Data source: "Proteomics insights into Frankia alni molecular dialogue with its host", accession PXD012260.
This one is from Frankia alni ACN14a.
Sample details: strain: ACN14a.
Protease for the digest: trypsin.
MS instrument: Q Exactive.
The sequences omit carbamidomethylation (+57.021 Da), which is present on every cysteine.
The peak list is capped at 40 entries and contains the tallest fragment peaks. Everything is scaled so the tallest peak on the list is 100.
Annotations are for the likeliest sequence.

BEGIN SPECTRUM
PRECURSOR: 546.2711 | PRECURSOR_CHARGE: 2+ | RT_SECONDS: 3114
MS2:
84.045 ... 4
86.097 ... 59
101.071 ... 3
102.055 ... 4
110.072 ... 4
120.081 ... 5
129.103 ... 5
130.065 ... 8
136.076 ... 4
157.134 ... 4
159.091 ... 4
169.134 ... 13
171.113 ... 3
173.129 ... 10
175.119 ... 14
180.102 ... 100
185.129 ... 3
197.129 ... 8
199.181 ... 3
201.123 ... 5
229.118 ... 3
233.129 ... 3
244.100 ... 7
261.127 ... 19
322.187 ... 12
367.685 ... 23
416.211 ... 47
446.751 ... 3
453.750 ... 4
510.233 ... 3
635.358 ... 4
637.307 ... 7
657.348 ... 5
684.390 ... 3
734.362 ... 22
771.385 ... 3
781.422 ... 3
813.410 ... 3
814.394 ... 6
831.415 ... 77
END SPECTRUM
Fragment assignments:
* 175.119 = y1
* 322.187 = y2
* 637.307 = y4
* 734.362 = y5
* 367.685 = y5^2
* 831.415 = y6
* 416.211 = y6^2
* 261.127 = b2
* 813.410 = y6-18
* 814.394 = y6-17
* 197.129 = b2-64
* 233.129 = a2
* 510.233 = PPWE internal
* 84.045 = imm E-18
* 86.097 = imm L/I
* 102.055 = imm E
* 120.081 = imm F
* 159.091 = imm W
Suggested sequence: LM(ox)PPWEFR - 0.99
Mods: oxidation on M2; Elemental formula: C52H74N12O12S; Calculated monoisotopic mass: 1090.5270 Da; Cleavages seen: 5 of 7; Protein match: Cytochrome bc1 complex cytochrome b subunit (qcrB, Q0RFJ4); Protein positions: 320-327; Protein's organism: Frankia alni; Precursor neutral mass: 1090.528 Da